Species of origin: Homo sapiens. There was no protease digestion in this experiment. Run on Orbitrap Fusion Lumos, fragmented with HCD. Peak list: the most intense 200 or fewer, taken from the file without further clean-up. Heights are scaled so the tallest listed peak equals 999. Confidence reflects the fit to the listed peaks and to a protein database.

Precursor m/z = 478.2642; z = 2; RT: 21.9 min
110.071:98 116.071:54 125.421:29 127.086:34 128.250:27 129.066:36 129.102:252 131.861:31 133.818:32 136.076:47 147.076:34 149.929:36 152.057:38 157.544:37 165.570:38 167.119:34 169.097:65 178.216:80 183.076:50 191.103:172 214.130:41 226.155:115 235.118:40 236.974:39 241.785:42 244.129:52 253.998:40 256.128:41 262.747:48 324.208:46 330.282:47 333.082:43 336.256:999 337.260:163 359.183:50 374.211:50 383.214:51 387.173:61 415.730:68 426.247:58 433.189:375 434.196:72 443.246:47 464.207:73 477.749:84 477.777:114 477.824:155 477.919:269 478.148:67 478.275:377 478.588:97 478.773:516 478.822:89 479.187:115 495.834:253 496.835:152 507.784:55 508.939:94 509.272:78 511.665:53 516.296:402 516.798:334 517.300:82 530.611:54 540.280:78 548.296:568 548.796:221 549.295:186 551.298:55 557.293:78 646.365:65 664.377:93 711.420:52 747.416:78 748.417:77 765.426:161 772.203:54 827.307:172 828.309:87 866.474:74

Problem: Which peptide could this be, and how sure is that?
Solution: KPHTSLTTA, probability 0.99

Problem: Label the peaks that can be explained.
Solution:
110.071  imm H
191.103  y_2+
226.155  b_2+
374.211  b_7-H2O++
383.214  b_7++
551.298  b_5+
646.365  b_6-H2O+
664.377  b_6+
747.416  b_7-H2O+
765.426  b_7+
866.474  b_8+